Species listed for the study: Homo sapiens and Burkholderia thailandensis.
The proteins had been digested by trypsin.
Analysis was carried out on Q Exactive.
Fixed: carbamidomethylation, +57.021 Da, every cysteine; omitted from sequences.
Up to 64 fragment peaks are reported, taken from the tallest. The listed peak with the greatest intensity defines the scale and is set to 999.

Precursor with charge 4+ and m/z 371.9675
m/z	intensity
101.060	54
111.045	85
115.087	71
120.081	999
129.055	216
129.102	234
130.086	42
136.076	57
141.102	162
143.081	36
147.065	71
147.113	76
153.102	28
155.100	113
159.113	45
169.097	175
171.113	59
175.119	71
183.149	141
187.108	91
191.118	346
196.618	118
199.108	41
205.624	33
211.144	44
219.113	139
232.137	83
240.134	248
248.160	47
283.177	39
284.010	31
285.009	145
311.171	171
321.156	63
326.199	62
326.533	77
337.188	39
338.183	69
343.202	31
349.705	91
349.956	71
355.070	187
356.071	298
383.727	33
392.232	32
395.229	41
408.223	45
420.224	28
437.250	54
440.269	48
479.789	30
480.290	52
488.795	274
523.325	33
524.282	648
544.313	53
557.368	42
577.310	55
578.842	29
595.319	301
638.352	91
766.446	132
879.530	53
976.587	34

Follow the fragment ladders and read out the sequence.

Precursor at m/z 371.9675 and 4+, hence neutral mass 1483.841 Da.

Stepping through the y ions from the C-terminus, beginning from water plus a proton (19.018):
y1 147.113: +128.095 = K
y2 248.160: +101.047 = T
y3 395.229: +147.069 = F
y4 523.325: +128.096 = K
y5 638.352: +115.027 = D
y6 766.446: +128.094 = K
y7 879.530: +113.084 = L/I
y8 976.587: +97.057 = P
Between the last y ion and the whole peptide (MH+): 508.26 = a stretch that the mass alone does not identify

b series read N-terminus first; origin at a proton (1.007):
b2 169.097: +168.090 = possibly A + P (order not shown)
b3 240.134: +71.037 = A
b4 311.171: +71.037 = A
b5 408.223: +97.052 = P

From b 408.223, y 976.587 and the neutral mass: 101.05 = T

Together the steps give {168.090}AAPTPLKDKFTK, with each open stretch written as its mass. Any L could be I.

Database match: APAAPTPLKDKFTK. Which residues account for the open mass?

168.090: AP, 168.090 by calculation
Total: 1483.840 Da calculated, 1483.841 Da from the precursor.

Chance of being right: 99%
Matched peaks:
y1: 147.113
y2: 248.160
y3: 395.229
y4: 523.325
y5: 638.352
y6: 766.446
y6^2: 383.727
y7: 879.530
y7^2: 440.269
y8: 976.587
y8^2: 488.795
y8^3: 326.199
y10^3: 392.232
b2: 169.097
b3: 240.134
b4: 311.171
b5: 408.223
y1-H2O: 129.102
y1-NH3: 130.086
y8-H2O^2: 479.789
y10-H2O^2: 578.842
a2: 141.102
a4: 283.177
int PAAP: 337.188
imm F: 120.081